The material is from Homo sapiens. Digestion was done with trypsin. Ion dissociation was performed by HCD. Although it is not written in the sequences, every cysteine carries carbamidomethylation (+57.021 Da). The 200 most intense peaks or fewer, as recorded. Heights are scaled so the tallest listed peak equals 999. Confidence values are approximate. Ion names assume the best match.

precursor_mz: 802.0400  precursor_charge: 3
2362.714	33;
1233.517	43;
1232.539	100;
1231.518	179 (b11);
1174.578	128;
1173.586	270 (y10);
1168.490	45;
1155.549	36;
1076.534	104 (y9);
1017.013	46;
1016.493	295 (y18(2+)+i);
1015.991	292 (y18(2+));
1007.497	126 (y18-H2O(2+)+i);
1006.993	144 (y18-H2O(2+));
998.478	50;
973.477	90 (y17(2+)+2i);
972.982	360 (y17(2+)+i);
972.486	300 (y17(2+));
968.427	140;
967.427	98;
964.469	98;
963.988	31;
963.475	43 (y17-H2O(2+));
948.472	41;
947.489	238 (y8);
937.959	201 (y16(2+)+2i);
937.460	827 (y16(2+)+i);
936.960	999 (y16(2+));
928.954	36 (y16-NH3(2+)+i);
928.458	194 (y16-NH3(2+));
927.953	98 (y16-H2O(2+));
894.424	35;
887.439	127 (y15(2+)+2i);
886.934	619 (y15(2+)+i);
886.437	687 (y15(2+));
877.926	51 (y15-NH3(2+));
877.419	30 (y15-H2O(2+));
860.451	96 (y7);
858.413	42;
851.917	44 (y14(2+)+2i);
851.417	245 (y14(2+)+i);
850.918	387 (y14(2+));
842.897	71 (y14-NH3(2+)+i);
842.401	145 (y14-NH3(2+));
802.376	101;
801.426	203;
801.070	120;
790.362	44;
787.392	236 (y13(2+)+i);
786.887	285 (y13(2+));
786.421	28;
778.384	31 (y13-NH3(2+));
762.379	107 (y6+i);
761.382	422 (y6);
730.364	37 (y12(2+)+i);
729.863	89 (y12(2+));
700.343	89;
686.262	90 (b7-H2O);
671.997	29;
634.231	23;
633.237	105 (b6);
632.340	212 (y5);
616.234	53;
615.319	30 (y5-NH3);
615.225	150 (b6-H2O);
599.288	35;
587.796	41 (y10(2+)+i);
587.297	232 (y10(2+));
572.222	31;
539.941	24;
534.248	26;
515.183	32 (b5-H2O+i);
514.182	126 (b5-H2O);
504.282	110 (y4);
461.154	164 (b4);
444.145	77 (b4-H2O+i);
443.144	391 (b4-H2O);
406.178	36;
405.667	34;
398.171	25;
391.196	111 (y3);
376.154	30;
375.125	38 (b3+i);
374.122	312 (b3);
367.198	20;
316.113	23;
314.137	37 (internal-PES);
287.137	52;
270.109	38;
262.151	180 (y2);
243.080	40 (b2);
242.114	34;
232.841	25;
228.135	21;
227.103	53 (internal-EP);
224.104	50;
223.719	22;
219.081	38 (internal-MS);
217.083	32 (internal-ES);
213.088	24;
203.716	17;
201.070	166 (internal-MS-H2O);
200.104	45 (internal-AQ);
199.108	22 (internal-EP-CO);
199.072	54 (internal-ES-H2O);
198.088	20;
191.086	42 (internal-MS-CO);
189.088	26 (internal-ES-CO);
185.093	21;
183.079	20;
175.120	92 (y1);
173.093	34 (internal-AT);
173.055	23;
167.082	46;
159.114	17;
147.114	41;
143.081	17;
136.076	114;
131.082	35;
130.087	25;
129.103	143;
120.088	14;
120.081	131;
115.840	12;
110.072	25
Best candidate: [-17.0265]-QMMSATAQNREPESVEQLESR [99%]
Theoretical neutral mass: 2403.0795 Da
Precursor mass error: +7.8 ppm
Intensity explained: 80%
Taxon: Homo sapiens
Order taken from the database: Q1-M2, R10-E11